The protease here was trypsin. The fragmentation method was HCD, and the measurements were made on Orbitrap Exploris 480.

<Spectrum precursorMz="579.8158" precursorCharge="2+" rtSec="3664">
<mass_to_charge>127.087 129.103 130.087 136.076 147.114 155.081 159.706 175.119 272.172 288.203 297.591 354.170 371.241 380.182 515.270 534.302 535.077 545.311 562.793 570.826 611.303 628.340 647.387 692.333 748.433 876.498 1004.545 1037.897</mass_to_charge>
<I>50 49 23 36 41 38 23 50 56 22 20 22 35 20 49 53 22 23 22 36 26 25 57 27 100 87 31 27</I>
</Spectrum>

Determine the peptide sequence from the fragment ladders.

The 2+ precursor ion, m/z 579.8158, has neutral mass 1157.617 Da.

We read the y series from the C-terminus, starting from water plus a proton (19.018):
y1 175.119: +156.101 = R
y2 272.172: +97.053 = P
y3 371.241: +99.069 = V
y4 534.302: +163.061 = Y
y5 647.387: +113.085 = L/I
y6 748.433: +101.046 = T
y7 876.498: +128.065 = Q
y8 1004.545: +128.047 = Q
Final y -> MH+: 154.08 = a gap (could be G + P, in either order)

Sequence with mass gaps: {154.08}QQTLYVPR. Each L may be isoleucine.

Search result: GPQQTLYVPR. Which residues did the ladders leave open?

GP weighs 154.074, for the gap of 154.08.
Whole peptide: calculated 1157.619 Da, measured 1157.617.

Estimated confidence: 99%
Interpreted peaks: 748.43: y6 | 876.50: y7 | 647.39: y5 | 272.17: y2 | 534.30: y4 | 175.12: y1 | 127.09: a2 | 155.08: b2 | 136.08: Imm-Y | 371.24: y3 | 1004.55: y8